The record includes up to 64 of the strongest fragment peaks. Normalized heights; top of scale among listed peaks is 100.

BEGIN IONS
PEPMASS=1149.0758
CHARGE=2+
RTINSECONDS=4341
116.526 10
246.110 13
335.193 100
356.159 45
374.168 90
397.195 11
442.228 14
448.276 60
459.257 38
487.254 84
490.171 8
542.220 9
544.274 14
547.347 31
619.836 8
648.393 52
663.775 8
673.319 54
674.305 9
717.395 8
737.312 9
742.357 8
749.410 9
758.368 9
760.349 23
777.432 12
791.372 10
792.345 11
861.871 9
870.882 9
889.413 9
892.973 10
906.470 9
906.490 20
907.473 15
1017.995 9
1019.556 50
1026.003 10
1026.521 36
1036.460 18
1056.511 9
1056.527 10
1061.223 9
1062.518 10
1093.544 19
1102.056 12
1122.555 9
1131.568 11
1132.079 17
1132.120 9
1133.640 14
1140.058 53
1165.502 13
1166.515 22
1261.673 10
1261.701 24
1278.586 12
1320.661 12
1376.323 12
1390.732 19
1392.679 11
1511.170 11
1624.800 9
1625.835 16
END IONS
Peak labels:
335.193: y3 +STK
448.276: y4 +I
547.347: y5 +V
648.393: y6 +T
777.432: y7 +E
906.470: y8 +E
1019.556: y9 +L
1261.701: y11 +EI
1390.732: y12 +E
1026.521: y18²⁺
246.110: b2 +[Carbamidomethyl]-TS
374.168: b3 +Q
487.254: b4 +I
544.274: b5 +G
673.319: b6 +E
760.349: b7 +S
1036.460: b9 +FE
1165.502: b10 +E
1278.586: b11 +I
356.159: b3-H2O
889.413: b8-H2O
459.257: a4
1140.058: p-H2O²⁺
Candidate: [Carbamidomethyl]-TSQIGESFEEILEETVISTK
Conf.: likely, 75%
Measured neutral mass: 2296.137 Da

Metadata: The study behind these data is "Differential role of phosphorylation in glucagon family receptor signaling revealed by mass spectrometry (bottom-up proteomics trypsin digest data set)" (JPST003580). Organism of origin: Homo sapiens. Sample details: strain: FreeStyle 293-F; material: cells; treatment: vehicle (DMSO); time: 10 min. The peptides result from digestion with trypsin.